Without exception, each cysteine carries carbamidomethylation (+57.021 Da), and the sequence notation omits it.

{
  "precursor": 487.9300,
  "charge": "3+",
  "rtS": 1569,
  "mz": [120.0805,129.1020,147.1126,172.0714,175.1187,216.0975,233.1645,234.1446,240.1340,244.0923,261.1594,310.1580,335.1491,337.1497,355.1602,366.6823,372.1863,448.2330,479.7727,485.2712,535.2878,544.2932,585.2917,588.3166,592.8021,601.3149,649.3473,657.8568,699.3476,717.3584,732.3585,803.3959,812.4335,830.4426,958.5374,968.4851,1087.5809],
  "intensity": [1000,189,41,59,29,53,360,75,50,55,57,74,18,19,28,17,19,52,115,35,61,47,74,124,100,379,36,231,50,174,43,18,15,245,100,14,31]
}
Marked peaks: 120.08 [imm F] | 129.10 [y_1-H2O] | 147.11 [y_1] | 216.10 [internal-NE-CO] | 233.16 [a_2] | 234.14 [y_2] | 244.09 [internal-NE] | 261.16 [b_2] | 372.19 [internal-NEK] | 479.77 [y_6^2] | 485.27 [internal-LNEK] | 535.29 [y_7-H2O^2] | 544.29 [y_7^2] | 588.32 [y_3] | 592.80 [y_8-NH3^2] | 601.31 [y_8^2] | 649.35 [y_9-NH3^2] | 657.86 [y_9^2] | 699.35 [y_4-H2O] | 717.36 [y_4] | 812.43 [y_5-H2O] | 830.44 [y_5] | 958.54 [y_6] | 1087.58 [y_7]
Matches:
- FLNEKLEK(+226.08)SK (confidence 90%)
Modified residues: biotinylation on K8
Elemental formula: C66H108N16O19S
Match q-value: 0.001
Protein match: Activating signal cointegrator 1 complex subunit 3 (ASCC3, Q8N3C0)
Residues whose order the peaks leave open: none

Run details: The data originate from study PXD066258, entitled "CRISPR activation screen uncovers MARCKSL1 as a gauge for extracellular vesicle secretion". Source species: Homo sapiens. The protein sample was treated with trypsin for digestion. Fragmentation was carried out by HCD.